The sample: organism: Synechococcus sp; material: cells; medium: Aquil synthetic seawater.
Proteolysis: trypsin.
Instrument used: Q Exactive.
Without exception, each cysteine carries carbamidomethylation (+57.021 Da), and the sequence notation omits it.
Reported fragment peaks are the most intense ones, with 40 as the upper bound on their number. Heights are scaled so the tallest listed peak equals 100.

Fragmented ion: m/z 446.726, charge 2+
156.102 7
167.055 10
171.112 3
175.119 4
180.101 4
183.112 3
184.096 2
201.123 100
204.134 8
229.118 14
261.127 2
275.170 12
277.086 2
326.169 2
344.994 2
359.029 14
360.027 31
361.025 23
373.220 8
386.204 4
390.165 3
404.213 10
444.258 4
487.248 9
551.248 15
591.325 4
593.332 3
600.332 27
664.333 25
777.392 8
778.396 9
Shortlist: {"DILM(ox)EAGK": "99%"}
Calculated mass: 891.4372 Da | Intensity explained: 61% | Precursor neutral mass: 891.437 Da
Peak identities:
- 204.134: y2
- 275.170: y3
- 404.213: y4
- 551.248: y5
- 664.333: y6
- 229.118: b2
- 386.204: y4-H2O
- 487.248: y5-CH4SO
- 600.332: y6-CH4SO
- 201.123: a2
- 261.127: int. LM(ox)
- 277.086: int. M(ox)E